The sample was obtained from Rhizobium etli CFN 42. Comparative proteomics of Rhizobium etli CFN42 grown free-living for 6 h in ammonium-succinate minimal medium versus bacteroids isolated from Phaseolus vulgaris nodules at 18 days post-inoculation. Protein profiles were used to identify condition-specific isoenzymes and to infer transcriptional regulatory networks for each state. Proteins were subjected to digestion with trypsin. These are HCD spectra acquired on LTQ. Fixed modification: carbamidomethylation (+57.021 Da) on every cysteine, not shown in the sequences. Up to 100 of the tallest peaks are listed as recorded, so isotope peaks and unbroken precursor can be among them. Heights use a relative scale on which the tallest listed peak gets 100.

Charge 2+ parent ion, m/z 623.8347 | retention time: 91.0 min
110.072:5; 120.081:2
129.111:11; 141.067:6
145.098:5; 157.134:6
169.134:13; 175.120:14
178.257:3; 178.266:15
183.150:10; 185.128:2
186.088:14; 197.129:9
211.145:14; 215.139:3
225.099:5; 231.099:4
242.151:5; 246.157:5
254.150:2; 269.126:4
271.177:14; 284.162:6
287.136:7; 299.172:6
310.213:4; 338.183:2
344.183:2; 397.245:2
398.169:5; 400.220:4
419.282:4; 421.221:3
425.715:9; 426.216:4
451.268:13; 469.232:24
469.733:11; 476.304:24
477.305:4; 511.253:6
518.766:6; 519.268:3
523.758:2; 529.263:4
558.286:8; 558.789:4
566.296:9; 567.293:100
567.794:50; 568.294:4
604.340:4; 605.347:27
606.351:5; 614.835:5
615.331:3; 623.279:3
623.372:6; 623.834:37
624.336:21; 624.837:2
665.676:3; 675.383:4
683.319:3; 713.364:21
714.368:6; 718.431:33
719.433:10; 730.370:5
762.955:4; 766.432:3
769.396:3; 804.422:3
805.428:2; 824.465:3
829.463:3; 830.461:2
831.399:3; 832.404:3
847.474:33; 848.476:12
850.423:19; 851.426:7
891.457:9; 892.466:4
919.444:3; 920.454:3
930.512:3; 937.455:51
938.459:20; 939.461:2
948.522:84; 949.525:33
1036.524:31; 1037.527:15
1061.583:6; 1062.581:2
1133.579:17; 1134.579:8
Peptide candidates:
1) IPVSHFDLYR, near certain, 99%
Modifications: none; Chemical formula: C59H87N15O15; Calculated monoisotopic mass: 1245.6506 Da; Intensity explained: 56%; Bond coverage: 9 of 9; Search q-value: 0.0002; Protein match: tRNA threonylcarbamoyladenosine biosynthesis protein TsaE (RHE_CH00029, Q2KE74); Residues: 78-87; Observed mass: 1245.655 Da; Residues whose order the peaks leave open: none
Fragment matches: 175.120 is y1, 338.183 is y2, 451.268 is y3, 566.296 is y4, 713.364 is y5, 850.423 is y6, 425.715 is y6++, 937.455 is y7, 469.232 is y7++, 1036.524 is y8, 518.766 is y8++, 1133.579 is y9, 567.293 is y9++, 211.145 is b2, 310.213 is b3, 397.245 is b4, 919.444 is y7-H2O, 558.286 is y9-H2O++, 183.150 is a2, 614.835 is parent-H2O++, 623.834 is parent++, 169.134 is PV-CO internal, 197.129 is PV internal, 225.099 is SH internal, 284.162 is PVS internal, 421.221 is PVSH internal, 568.294 is PVSHF internal, 683.319 is PVSHFD internal, 110.072 is H immonium, 120.081 is F immonium, 426.216 is y6++ 13C, 469.733 is y7++ 13C, 519.268 is y8++ 13C, 558.789 is y9-H2O++ 13C, 567.794 is y9++ 13C, 615.331 is parent-H2O++ 13C, 624.336 is parent++ 13C, 624.837 is parent++ 13C2, 714.368 is y5 13C, 851.426 is y6 13C, 920.454 is y7-H2O 13C, 938.459 is y7 13C, 939.461 is y7 13C2, 1037.527 is y8 13C, 1134.579 is y9 13C